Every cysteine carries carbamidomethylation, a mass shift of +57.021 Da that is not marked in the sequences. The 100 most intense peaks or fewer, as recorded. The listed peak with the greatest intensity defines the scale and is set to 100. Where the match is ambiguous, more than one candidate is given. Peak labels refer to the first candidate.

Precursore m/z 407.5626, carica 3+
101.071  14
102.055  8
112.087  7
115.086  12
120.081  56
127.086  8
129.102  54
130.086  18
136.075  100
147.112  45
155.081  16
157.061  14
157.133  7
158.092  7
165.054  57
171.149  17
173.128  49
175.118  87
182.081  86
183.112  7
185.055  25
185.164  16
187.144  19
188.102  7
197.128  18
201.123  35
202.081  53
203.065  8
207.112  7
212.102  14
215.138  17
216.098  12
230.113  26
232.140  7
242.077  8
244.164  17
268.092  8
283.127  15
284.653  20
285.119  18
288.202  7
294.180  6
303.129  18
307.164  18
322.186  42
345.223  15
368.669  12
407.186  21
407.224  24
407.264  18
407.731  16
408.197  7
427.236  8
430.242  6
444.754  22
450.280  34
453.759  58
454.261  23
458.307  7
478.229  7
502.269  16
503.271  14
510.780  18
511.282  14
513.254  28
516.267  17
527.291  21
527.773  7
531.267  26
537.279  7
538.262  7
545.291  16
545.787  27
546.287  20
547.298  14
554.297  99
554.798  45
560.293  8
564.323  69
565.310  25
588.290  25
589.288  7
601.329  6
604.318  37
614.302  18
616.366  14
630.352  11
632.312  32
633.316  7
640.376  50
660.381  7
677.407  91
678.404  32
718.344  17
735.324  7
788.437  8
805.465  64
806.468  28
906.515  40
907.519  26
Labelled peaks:
- 175.118: y1
- 322.186: y2
- 450.280: y3
- 564.323: y4
- 677.407: y5
- 805.465: y6
- 906.515: y7
- 453.759: y7 2+
- 510.780: y8 2+
- 554.297: y9 2+
- 201.123: b2
- 158.092: y1-NH3
- 547.298: y4-NH3
- 660.381: y5-NH3
- 788.437: y6-NH3
- 444.754: y7-H2O 2+
- 502.269: y8-NH3 2+
- 545.291: y9-H2O 2+
- 545.787: y9-NH3 2+
- 183.112: b2-H2O
- 173.128: a2
- 188.102: int(NT-CO)
- 202.081: int(SN)
- 212.102: int(TQ-H2O)
- 216.098: int(NT)
- 230.113: int(TQ)
- 285.119: int(SNT-H2O)
- 303.129: int(SNT)
- 101.071: imm. Q
- 112.087: imm. R-NH3
- 120.081: imm. F
- 454.261: y7 2+ isotope
- 511.282: y8 2+ isotope
- 546.287: y9-NH3 2+ isotope
- 554.798: y9 2+ isotope
- 678.404: y5 isotope
- 806.468: y6 isotope
- 907.519: y7 isotope
Candidate peptides: {"ISNTQLNKFR": 0.99}
Modified residues: none | Formula: C53H89N17O16 | Calculated monoisotopic mass: 1219.6673 Da | Mass error: -1.1 ppm | Intensity explained: 51% | Cleavages seen: 9 of 9 | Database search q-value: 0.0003 | Measured neutral mass: 1219.666 Da | Stretches of unproven order: none

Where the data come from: The peptides result from digestion with trypsin. Spectra were acquired on Q Exactive HF.